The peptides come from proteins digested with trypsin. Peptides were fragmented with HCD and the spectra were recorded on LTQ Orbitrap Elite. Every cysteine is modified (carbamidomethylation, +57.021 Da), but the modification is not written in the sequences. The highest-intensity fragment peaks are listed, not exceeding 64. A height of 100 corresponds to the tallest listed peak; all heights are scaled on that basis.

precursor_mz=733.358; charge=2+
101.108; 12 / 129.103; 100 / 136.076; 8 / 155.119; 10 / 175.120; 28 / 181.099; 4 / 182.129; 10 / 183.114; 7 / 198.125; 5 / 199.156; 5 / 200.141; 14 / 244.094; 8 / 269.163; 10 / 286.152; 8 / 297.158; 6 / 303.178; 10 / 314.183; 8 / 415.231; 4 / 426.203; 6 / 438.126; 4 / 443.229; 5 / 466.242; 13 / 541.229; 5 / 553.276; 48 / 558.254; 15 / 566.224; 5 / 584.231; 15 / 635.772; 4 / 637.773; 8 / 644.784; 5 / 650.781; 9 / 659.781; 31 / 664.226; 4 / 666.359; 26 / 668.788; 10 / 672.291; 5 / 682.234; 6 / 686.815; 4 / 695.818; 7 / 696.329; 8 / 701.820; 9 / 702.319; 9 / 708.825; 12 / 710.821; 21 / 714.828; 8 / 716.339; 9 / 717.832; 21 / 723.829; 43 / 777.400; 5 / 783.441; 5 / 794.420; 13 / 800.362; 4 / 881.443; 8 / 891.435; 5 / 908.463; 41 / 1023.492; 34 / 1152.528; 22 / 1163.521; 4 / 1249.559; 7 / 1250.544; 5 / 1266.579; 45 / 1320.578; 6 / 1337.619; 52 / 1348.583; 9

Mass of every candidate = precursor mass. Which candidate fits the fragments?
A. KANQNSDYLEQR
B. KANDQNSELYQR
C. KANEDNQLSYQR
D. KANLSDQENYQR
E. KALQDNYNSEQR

Option C. Series b and y, matched ions: 8 for A, 9 for B, 17 for C, 9 for D and 6 for E.

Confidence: 99%
Fragment assignments: y11+ = 1337.619, y4+ = 553.276, y10+ = 1266.579, y7+ = 908.463, y8+ = 1023.492, y1+ = 175.120, y5+ = 666.359, y9+ = 1152.528, b5+ = 558.254, b2+ = 200.141, y3+ = 466.242, y6+ = 794.420, a1+ = 101.108, b2-H2O+ = 182.129, y2+ = 303.178, y2-NH3+ = 286.152, imm. Y = 136.076, int. NE = 244.094, b3+ = 314.183, y10-NH3+ = 1249.559, b2-NH3+ = 183.114, b3-NH3+ = 297.158, b4-NH3+ = 426.203, y11-NH3+ = 1320.578, y6-NH3+ = 777.400, b4+ = 443.229, b5-NH3+ = 541.229, b6+ = 672.291, y7-NH3+ = 891.435, a4+ = 415.231, b7+ = 800.362